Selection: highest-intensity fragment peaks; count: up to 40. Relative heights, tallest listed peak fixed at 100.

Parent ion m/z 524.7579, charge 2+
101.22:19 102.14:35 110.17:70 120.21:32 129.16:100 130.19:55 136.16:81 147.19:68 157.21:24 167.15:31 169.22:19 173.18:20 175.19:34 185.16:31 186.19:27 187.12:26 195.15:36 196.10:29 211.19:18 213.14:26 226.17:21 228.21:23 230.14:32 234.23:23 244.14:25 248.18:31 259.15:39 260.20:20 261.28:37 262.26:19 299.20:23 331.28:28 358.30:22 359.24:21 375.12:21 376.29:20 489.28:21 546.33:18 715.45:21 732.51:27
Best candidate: EM[Oxidation]INANVNK [probable]
PTMs: oxidation on M2
Elemental formula: C42H73N13O16S
Monoisotopic mass: 1047.5019 Da
Intensity explained: 24%
Bonds covered: 2 of 8
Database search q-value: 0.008
Protein: (3R)-3-hydroxyacyl-CoA dehydrogenase (LOC552493, A0A7M7GJY4)
Observed mass: 1047.501 Da
Order not fixed by the main ion series: E1-V7
Fragment assignments:
ion	m/z
y1-H2O	129.16
y1	147.19
b2-H2O	259.15
y2	261.28
a1	102.14
y2-NH3	244.14

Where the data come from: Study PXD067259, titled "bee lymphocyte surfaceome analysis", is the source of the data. Organism(s): Apis mellifera. The sample: material: hemocytes; extract: cell-surface tryptic shaving peptides. enzyme=trypsin. MS2 spectra: HCD, acquired on Orbitrap Exploris 240. Fragment m/z values are accurate only to about 0.5.